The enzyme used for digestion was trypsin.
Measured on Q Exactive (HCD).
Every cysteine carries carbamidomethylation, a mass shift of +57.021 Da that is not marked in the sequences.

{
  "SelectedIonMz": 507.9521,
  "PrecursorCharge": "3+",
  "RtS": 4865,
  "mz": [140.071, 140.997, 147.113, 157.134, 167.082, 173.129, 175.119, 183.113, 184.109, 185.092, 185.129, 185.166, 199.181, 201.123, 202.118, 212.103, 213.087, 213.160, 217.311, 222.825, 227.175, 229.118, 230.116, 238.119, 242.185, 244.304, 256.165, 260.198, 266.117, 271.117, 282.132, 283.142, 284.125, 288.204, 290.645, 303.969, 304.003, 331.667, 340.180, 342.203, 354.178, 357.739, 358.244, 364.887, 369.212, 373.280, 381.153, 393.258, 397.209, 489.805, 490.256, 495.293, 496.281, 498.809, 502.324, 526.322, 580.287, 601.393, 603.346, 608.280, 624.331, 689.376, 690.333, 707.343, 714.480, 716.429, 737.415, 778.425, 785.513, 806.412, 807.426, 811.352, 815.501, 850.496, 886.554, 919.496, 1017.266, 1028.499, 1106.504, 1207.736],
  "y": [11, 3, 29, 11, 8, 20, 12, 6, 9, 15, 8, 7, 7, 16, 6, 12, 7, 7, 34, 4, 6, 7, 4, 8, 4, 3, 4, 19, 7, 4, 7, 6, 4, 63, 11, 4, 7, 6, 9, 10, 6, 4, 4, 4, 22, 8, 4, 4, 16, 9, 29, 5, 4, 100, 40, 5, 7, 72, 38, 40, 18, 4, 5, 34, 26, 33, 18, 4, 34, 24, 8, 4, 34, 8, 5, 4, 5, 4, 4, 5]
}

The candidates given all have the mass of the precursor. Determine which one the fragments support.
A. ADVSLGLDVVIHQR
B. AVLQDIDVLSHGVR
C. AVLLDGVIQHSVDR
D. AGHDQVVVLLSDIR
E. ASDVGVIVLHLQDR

Option: D; peptide: AGHDQVVVLLSDIR. The counts of b and y ions that match are 1 for A, 1 for B, 1 for C, 13 for D and 2 for E.

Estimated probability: 99%
What each peak is: 175.119 [y(1)]; 202.118 [y(3)(2+)]; 288.204 [y(2)]; 354.178 [b(7)(2+)]; 381.153 [b(4)]; 490.256 [y(4)]; 498.809 [y(9)-17(2+)]; 580.287 [a(6)]; 603.346 [y(5)]; 608.280 [b(6)]; 707.343 [b(7)]; 716.429 [y(6)]; 778.425 [a(8)]; 806.412 [b(8)]; 815.501 [y(7)]; 919.496 [b(9)]
Probable second peptide in the scan: QTALVELLK, 2+, precursor 507.81. Ions: 147.113 [y(1)]; 260.198 [y(2)]; 373.280 [y(3)]; 502.324 [y(4)]; 601.393 [y(5)]; 714.480 [y(6)]; 785.513 [y(7)]